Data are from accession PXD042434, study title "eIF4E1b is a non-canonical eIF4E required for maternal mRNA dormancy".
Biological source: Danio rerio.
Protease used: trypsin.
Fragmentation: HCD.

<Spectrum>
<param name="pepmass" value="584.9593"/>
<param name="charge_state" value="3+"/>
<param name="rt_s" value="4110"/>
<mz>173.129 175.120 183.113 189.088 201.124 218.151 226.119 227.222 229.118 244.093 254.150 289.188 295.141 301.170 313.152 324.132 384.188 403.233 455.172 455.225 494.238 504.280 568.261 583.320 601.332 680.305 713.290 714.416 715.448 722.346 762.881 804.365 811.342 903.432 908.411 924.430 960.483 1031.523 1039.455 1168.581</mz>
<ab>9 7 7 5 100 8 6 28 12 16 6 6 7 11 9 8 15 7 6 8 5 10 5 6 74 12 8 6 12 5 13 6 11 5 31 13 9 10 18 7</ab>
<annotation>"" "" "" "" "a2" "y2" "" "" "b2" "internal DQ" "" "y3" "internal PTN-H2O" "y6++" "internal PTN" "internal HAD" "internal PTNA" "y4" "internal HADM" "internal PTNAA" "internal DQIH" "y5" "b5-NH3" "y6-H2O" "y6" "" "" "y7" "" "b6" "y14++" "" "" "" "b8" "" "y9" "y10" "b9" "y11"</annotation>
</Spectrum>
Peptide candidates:
- DLDQIHADMIPTNAAK (99%)
Modifications: none | Intensity explained: 75% | Precursor neutral mass: 1751.856 Da